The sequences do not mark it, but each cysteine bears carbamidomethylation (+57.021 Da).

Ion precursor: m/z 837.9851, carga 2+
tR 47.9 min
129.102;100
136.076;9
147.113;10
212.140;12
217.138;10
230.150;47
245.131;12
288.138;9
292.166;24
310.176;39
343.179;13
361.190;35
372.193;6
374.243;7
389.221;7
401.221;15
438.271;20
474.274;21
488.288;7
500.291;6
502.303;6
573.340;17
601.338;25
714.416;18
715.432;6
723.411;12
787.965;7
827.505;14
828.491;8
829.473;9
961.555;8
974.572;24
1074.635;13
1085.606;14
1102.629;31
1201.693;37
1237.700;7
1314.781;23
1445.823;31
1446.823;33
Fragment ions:
ion	m/z
y1	147.113
y2	310.176
y3	438.271
y4	601.338
y5	714.416
y6	827.505
y7	974.572
y8	1102.629
y9	1201.693
y10	1314.781
y11	1445.823
y11^2	723.411
b2	230.150
b3	361.190
b4	474.274
b5	573.340
b8	961.555
b9	1074.635
b10	1237.700
y1-18	129.102
y2-18	292.166
y8-17	1085.606
b2-18	212.140
b3-18	343.179
parent-17^2	829.473
int ML-28	217.138
int ML	245.131
int FLL	374.243
int QFL	389.221
int LVQF	488.288
int QFLL	502.303
immonium Y	136.076
y11+i	1446.823
Best match: TKMLVQFLLYKYK (confidence 0.99)
Modifications: none | Error: -1.3 ppm | Bond coverage: 11 of 12 | Source protein: Melanoma-associated antigen B4 (MAGEB4, O15481) | Protein positions: 113-125 | Protein's organism: Homo sapiens | Precursor neutral mass: 1673.956 Da

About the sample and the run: Origin (species): Homo sapiens. Enzyme used for proteolysis: trypsin. Peptide fragmentation: HCD.